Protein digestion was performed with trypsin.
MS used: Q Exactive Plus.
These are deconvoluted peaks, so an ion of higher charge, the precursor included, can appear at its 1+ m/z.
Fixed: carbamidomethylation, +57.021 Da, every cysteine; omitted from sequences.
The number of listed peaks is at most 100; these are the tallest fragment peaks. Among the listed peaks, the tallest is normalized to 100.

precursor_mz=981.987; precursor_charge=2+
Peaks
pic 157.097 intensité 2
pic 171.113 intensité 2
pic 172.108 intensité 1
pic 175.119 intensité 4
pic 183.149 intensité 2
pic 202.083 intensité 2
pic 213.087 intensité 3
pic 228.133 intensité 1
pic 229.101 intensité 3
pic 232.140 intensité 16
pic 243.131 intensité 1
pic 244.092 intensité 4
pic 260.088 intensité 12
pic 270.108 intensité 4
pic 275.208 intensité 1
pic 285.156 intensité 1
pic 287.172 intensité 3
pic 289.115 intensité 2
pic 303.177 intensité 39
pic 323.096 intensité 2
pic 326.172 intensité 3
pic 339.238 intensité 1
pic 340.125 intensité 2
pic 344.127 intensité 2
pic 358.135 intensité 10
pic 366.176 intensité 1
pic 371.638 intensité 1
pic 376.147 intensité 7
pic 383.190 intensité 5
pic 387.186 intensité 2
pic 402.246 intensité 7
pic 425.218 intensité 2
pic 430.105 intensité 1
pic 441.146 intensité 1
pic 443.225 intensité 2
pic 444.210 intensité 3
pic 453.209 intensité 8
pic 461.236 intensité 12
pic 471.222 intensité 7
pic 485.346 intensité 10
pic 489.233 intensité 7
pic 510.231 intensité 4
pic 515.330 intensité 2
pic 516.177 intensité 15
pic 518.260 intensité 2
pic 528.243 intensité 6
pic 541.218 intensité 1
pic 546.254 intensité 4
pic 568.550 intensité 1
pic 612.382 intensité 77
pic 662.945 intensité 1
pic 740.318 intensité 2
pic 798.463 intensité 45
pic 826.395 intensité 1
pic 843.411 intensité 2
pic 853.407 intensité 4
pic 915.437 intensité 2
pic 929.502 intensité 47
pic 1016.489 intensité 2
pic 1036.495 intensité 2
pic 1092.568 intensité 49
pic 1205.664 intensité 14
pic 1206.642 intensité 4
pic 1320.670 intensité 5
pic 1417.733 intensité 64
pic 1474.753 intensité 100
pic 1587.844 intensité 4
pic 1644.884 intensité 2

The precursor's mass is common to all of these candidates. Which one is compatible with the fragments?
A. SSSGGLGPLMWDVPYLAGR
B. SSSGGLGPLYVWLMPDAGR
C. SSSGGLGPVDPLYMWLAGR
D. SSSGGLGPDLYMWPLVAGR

D
Matched ions (b and y): 11 for A, 11 for B, 11 for C and 17 for D.

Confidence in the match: almost certain
Explained peaks:
y1+ +R: 175.12
y2+ +G: 232.14
y3+ +A: 303.18
y4+ +V: 402.25
y5+ +L: 515.33
y6+ +P: 612.38
y7+ +W: 798.46
y8+ +M: 929.50
y9+ +Y: 1092.57
y10+ +L: 1205.66
y11+ +D: 1320.67
y12+ +P: 1417.73
y13+ +G: 1474.75
y14+ +L: 1587.84
b5+: 376.15
b6+ +L: 489.23
b7+ +G: 546.25
b3-H2O+: 244.09
b5-H2O+: 358.14
b6-H2O+: 471.22
b7-H2O+: 528.24
b9-H2O+: 740.32
b10-H2O+: 853.41
a6+: 461.24
a7+: 518.26
int GL: 171.11
int SGG: 202.08
int PD: 213.09
int GGL: 228.13
int GPD: 270.11
int GGLG: 285.16
int SSGG: 289.12
int PDL: 326.17
int LGPD: 383.19